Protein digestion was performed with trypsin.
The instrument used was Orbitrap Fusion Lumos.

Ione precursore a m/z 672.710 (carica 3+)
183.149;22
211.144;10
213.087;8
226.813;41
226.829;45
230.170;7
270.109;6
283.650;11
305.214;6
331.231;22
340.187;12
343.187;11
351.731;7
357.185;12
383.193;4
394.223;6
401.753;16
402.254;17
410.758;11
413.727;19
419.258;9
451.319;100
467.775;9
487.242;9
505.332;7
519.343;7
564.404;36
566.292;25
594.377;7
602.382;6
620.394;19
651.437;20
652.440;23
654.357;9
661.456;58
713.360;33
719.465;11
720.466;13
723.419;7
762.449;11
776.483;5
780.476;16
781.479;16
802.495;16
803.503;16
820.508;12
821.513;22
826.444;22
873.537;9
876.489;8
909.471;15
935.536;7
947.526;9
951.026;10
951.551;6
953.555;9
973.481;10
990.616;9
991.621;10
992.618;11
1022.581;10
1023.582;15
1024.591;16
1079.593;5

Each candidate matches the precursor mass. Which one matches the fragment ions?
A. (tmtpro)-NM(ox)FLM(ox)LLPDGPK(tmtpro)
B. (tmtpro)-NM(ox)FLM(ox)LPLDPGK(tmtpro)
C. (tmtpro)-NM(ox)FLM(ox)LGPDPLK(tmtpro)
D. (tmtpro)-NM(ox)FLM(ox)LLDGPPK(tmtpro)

Which one? C, (tmtpro)-NM(ox)FLM(ox)LGPDPLK(tmtpro).

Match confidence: 99%
Matched peaks:
ion	m/z
int. GPD	270.109
tag ion	305.214
y3^2+	331.231
int. LGPD	383.193
b1	419.258
y1	451.319
y2	564.404
b2	566.292
y3	661.456
b3	713.360
b4-CH4SO	762.449
y4	776.483
b4	826.444
y5	873.537
b5	973.481
b7-CH4SO	1079.593